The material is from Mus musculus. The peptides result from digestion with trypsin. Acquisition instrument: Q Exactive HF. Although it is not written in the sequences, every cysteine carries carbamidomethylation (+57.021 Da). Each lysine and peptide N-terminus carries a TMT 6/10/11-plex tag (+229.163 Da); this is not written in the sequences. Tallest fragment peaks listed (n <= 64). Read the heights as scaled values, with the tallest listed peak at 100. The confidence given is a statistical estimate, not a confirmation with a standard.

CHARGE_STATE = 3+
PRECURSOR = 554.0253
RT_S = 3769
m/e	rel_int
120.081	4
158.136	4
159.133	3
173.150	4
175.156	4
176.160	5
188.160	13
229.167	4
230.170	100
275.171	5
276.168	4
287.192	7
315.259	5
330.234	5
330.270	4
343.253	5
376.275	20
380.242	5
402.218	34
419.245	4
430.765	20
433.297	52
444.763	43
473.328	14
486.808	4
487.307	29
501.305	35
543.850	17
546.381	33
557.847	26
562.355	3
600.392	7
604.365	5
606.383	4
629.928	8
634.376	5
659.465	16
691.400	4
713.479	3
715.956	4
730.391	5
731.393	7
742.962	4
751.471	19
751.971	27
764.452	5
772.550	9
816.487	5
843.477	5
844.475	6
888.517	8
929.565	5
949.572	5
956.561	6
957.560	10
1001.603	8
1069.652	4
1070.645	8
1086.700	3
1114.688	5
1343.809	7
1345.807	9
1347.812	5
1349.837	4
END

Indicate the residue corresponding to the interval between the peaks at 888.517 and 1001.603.
Peak-to-peak difference 113.086; matches leucine or isoleucine (L/I), residue mass 113.084.

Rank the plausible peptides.
GDKELLIGK
Estimated probability: 0.99

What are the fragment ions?
230.170 whole tag | 433.297 y2 | 444.763 b4++ | 501.305 b5++ | 402.218 b2 | 546.381 y3 | 487.307 int. KE | 557.847 b6++ | 376.275 y1 | 659.465 y4 | 772.550 y5 | 888.517 b4 | 1001.603 b5 | 629.928 y7++ | 600.392 int. KEL | 287.192 b1 | 1114.688 b6 | 330.234 y4++ | 380.242 b3++ | 713.479 int. KELL

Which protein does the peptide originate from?
Fibrinogen alpha chain (Fga, E9PV24), residues 385 to 393; it is shared, with other genes numbering 1.

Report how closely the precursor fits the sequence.
Theoretical m/z 554.0253; mass error +0.1 ppm.